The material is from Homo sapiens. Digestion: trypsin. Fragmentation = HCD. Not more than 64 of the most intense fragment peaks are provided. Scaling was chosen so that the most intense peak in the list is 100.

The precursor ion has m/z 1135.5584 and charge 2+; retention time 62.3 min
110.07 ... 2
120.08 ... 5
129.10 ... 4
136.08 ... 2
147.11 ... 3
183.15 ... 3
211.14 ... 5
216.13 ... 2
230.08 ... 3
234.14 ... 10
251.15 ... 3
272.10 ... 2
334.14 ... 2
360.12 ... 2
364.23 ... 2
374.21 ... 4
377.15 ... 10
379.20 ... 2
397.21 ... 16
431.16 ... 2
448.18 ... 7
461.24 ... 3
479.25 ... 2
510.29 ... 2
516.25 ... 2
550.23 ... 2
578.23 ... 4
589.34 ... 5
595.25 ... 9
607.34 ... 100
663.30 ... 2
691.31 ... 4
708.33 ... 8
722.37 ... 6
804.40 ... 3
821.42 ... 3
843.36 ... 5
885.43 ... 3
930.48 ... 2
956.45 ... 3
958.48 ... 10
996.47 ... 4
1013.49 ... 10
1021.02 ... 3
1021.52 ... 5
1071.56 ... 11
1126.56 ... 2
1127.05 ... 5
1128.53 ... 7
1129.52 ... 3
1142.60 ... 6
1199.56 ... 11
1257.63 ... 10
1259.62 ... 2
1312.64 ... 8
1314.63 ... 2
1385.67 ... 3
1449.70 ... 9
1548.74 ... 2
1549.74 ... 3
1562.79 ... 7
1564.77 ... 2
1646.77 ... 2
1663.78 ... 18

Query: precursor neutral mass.
2269.102 Da. Working: subtract the proton mass 1.00728 from the m/z, then multiply by 2.

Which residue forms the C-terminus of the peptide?
K, lysine.

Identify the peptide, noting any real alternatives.
NDFAFILHLADQYDPLYSK
How sure: 0.99
Close rivals: n/a

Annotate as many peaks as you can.
110.07 [immonium H], 120.08 [immonium F], 129.10 [y1-H2O], 136.08 [immonium Y], 147.11 [y1], 183.15 [int(PL-CO)], 211.14 [int(PL)], 216.13 [y2-H2O], 230.08 [b2], 234.14 [y2], 251.15 [int(LH)], 334.14 [int(DFA)], 360.12 [b3-NH3], 364.23 [int(ILH)], 374.21 [int(PLY)], 377.15 [b3], 379.20 [y3-H2O], 397.21 [y3], 431.16 [b4-NH3], 448.18 [b4], 461.24 [int(PLYS)], 510.29 [y4], 578.23 [b5-NH3], 589.34 [y5-H2O], 595.25 [b5], 607.34 [y5], 691.31 [b6-NH3], 708.33 [b6], 722.37 [y6], 804.40 [b7-NH3], 821.42 [b7], 885.43 [y7], 930.48 [a8], 958.48 [b8], 996.47 [y8-NH3], 1013.49 [y8], 1021.02 [y17 2+], 1021.52 [y17 2+ isotope], 1071.56 [b9], 1126.56 [p-H2O 2+], 1127.05 [p-NH3 2+], 1128.53 [y9], 1142.60 [b10], 1199.56 [y10], 1257.63 [b11], 1312.64 [y11], 1385.67 [b12], 1449.70 [y12], 1548.74 [b13], 1549.74 [b13 isotope], 1562.79 [y13], 1663.78 [b14]

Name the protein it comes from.
Volume-regulated anion channel subunit LRRC8B (LRRC8B, Q6P9F7), residues 364 to 382.

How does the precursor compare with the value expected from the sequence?
The calculated m/z comes out at 1135.5600, for an error of -1.4 ppm.